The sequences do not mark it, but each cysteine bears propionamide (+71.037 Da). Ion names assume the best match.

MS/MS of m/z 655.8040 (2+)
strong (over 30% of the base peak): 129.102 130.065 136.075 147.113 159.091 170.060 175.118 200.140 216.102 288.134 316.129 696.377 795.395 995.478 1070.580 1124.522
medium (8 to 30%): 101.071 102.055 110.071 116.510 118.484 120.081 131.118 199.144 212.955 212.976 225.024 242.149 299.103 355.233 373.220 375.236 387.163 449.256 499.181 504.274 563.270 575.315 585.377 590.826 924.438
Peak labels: 175.118 [y(1) +R], 375.236 [y(3) +SL], 504.274 [y(4) +E], 575.315 [y(5) +A], 795.395 [y(7) +GY], 924.438 [y(8) +E], 995.478 [y(9) +A], 1124.522 [y(10) +E], 316.129 [b(2) +WE], 387.163 [b(3) +A], 288.134 [a(2)], 102.055 [imm E], 136.075 [imm Y], 159.091 [imm W]
Leading candidate: WEAEGYAESLR, probability 0.99
Modified residues: none
Molecular formula: C58H83N15O20
Monoisotopic mass: 1309.5939 Da
Explained intensity: 45%
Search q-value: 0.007

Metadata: Biological source: Bos taurus. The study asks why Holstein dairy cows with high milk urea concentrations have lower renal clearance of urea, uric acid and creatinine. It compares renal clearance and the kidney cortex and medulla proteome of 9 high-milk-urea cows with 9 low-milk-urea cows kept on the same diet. Conditions of this sample: strain: German Holstein; material: kidney cortex and medulla; medium: total mixed ration, 15% crude protein. Peptides were generated by digestion with trypsin. Acquired on Q Exactive HF.